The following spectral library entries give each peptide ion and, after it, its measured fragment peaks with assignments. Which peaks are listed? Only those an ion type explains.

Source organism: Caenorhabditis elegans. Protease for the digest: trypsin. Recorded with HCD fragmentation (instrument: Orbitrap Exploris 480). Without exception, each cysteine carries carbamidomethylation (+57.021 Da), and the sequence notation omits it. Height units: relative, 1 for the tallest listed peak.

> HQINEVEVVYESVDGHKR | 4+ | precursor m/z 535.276
136.0751=0.837 Imm-Y
175.1184=0.589 y1
266.1231=0.243 b2
464.2361=0.238 y8++
493.2492=0.256 b4
545.7645=0.623 y9++
595.2962=0.491 y10++
612.3164=0.269 y5
622.2896=1.000 b5
644.8322=0.249 y11++
645.3384=0.275 y11++ isotope
798.4208=0.541 y7
850.4057=0.376 b7
927.4573=0.322 y8
1090.5315=0.389 y9
Match confidence: highly likely, 90%

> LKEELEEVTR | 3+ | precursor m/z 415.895
175.1184=0.425 y1
241.0813=0.085 EE-H2O internal
242.1853=0.110 b2
243.1337=0.072 EL internal
259.0914=0.133 EE internal
259.1384=0.194 y2-NH3
276.1655=0.663 y2
371.2296=0.073 b3
375.2336=0.646 y3
482.2581=0.111 b4-H2O
486.2627=0.166 y4-H2O
500.2678=0.311 b4
504.2750=1.000 y4
557.7885=0.096 y9-H2O++
566.7908=0.081 y9++
567.2943=0.093 y9++ isotope
613.3591=0.143 b5
615.3052=0.279 y5-H2O
633.3156=0.374 y5
742.3893=0.072 b6
Match confidence: almost certain, 99%

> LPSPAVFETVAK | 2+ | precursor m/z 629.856
120.0804=0.239 Imm-F
129.1016=0.198 y1-H2O
147.1118=0.227 y1
157.0965=0.308 PS-CO internal
169.0971=0.160 PA internal
183.1479=0.432 a2
185.0910=0.532 PS internal
201.1226=0.286 y2-NH3
211.1429=0.416 b2
218.1482=0.168 y2
238.1182=0.129 SPA-H2O internal
256.1271=0.154 SPA internal
268.1641=0.123 PAV internal
298.1746=0.261 b3
418.2643=0.119 y4
481.2689=1.000 y9++
515.7779=0.130 y10-H2O++
524.7859=0.134 y10++
573.3119=0.485 y11++
694.3777=0.367 y6
793.4437=0.343 y7
864.4824=0.266 y8
961.5277=0.999 y9
1048.5613=0.700 y10
1145.6084=0.129 y11
Match confidence: almost certain, 99%

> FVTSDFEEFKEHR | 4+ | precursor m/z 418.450
120.0801=1.000 Imm-F
175.1183=0.181 y1
219.1480=0.235 a2
247.1432=0.103 b2
312.1780=0.132 y2
358.6953=0.069 y5++
414.2071=0.097 y6-H2O++
441.2201=0.113 y3
478.7322=0.197 y7-H2O++
487.7358=0.073 y7++
561.2706=0.085 y8++
569.3101=0.099 y4
618.7822=0.059 y9++
662.2988=0.115 y10++
716.3799=0.082 y5
Match confidence: almost certain, 99%

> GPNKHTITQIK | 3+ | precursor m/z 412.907
127.0855=0.516 a2
129.1016=0.899 y1-H2O
130.0859=0.529 y1-NH3
147.1119=0.667 y1
155.0809=0.208 b2
230.1140=0.208 TQ internal
260.1951=0.135 y2
267.6409=0.158 b5++
318.1656=0.156 b6++
343.1969=0.150 ITQ internal
393.8978=0.255 y10+++
406.9016=1.000 parent-H2O+++
416.2263=0.124 b8-H2O++
420.7499=0.151 y7++
480.2567=0.141 b9-H2O++
516.2687=0.225 b5-H2O
532.8087=0.121 y9-H2O++
533.3076=0.189 y9-NH3++
541.8151=0.129 y9++
602.3840=0.210 y5
703.4305=0.193 y6
840.4901=0.125 y7
Match confidence: almost certain, 99%